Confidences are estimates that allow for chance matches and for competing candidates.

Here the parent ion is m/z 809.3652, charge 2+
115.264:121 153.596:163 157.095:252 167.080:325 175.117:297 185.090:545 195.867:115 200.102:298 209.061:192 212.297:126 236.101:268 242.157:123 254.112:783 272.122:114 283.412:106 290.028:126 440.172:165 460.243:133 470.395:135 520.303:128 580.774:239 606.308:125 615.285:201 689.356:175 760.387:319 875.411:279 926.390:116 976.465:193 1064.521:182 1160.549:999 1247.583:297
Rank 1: ADPSSPSTDATQGLDR (0.99)
Mods: none
Formula: C64H104N20O29
Monoisotopic mass: 1616.7278 Da
Precursor error: -7.4 ppm
Matched intensity: 70%
Species: Nitrospira moscoviensis
Observed mass: 1616.716 Da
Labelled peaks: 157.095 internal-PS-CO, 167.080 internal-PS-H2O, 175.117 y1, 185.090 internal-PS, 254.112 internal-PSS-H2O, 272.122 internal-PSS, 440.172 b5-H2O, 460.243 y4, 580.774 y11 2+, 615.285 y12-H2O 2+, 689.356 y6, 760.387 y7, 875.411 y8, 976.465 y9, 1160.549 y11, 1247.583 y12

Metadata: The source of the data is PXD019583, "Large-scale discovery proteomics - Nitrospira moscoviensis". The sample is from Nitrospira moscoviensis. Proteolysis: trypsin. Instrument = Q Exactive.